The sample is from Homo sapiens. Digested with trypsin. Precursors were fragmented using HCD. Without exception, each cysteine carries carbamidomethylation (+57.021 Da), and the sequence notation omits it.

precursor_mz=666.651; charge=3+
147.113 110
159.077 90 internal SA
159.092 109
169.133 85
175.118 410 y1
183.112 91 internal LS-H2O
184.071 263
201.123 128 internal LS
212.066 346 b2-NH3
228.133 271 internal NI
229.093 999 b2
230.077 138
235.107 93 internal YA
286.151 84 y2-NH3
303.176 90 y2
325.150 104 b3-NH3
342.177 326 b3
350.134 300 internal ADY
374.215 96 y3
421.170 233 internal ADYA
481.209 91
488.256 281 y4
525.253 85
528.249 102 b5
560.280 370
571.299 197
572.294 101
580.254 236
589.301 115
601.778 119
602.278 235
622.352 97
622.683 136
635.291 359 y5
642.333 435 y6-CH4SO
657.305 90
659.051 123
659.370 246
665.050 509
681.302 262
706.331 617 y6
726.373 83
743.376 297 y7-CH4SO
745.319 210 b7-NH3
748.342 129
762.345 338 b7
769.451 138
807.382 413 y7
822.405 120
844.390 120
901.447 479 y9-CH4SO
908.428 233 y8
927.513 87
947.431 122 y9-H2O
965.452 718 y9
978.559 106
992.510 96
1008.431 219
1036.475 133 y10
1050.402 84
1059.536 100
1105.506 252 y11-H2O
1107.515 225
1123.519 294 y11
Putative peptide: NNIADYALSAGTTAM(ox)NAQR - 99%
Molecular formula: C81H132N26O31S | Calculated mass: 1996.9273 Da | Share of listed intensity explained: 63% | Bond coverage: 15 of 18 | Residues whose order the peaks leave open: A4-D5, Y6-A7